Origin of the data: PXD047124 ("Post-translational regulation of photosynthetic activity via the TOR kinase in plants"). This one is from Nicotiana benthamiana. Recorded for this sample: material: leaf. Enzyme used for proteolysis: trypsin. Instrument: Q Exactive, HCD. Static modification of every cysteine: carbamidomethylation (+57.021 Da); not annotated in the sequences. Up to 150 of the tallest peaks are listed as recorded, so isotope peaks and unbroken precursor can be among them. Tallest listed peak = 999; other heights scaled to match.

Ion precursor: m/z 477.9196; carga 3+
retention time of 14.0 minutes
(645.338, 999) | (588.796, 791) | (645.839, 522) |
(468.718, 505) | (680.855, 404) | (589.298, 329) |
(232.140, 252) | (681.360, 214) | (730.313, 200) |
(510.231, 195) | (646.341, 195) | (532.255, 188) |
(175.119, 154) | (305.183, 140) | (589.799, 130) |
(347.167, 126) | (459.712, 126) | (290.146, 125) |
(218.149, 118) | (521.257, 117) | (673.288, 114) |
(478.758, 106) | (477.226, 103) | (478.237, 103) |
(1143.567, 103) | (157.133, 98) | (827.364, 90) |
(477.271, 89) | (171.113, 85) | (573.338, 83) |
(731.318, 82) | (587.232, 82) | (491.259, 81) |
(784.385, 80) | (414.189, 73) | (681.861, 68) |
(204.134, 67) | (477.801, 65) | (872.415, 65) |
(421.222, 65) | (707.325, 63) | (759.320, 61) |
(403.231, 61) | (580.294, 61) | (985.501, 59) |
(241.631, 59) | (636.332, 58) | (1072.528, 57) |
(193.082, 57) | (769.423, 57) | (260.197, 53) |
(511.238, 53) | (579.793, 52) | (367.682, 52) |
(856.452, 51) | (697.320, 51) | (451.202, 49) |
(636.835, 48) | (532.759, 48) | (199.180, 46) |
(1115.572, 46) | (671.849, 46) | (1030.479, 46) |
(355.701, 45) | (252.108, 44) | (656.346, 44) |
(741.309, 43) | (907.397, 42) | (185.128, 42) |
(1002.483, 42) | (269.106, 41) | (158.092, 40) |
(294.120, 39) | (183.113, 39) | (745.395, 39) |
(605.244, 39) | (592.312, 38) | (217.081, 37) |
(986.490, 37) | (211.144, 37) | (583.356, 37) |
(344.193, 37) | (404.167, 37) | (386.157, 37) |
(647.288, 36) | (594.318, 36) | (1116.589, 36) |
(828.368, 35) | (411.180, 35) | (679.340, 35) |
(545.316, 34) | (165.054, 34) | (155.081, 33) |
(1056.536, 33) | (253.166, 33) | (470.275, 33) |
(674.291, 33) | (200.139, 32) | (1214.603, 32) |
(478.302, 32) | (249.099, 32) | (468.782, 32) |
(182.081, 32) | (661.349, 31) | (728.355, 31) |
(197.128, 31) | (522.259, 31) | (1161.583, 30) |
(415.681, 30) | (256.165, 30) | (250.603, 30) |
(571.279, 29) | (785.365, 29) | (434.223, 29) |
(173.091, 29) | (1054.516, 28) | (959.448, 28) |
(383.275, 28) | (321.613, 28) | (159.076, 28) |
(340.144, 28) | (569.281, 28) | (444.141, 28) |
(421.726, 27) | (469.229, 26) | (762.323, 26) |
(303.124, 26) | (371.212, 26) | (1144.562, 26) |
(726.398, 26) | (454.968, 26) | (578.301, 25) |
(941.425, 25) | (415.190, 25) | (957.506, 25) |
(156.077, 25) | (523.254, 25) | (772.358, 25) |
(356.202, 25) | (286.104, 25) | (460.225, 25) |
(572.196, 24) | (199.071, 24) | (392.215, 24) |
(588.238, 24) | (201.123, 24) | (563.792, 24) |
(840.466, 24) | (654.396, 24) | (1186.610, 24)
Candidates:
1. AAIIRAEGESESAK (confidence 99%)
Chemical formula: C59H102N18O23; Share of listed intensity explained: 44%; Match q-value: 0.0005; Stretches of unproven order: A6-E7, G8-E9, A13-K14
Assignments: y2 = 218.15; y3 = 305.18; y4 = 434.22; y5 = 521.26; y7 = 707.33; y9 = 907.40; y10++ = 532.26; y11++ = 588.80; y12++ = 645.34; y13++ = 680.86; b3 = 256.17; b12 = 1214.60; y2-H2O = 200.14; y2-NH3 = 201.12; y10-H2O++ = 523.25; y11-H2O++ = 579.79; y12-H2O++ = 636.33; y13-H2O++ = 671.85; b10-NH3++ = 491.26; a12 = 1186.61; int. IIR = 383.28; int. IRAE = 470.28; y5 13C = 522.26; y10++ 13C = 532.76; y11-H2O++ 13C = 580.29; y11++ 13C = 589.30; y11++ 13C2 = 589.80; y12-H2O++ 13C = 636.84; y12++ 13C = 645.84; y12++ 13C2 = 646.34; y13++ 13C = 681.36; y13++ 13C2 = 681.86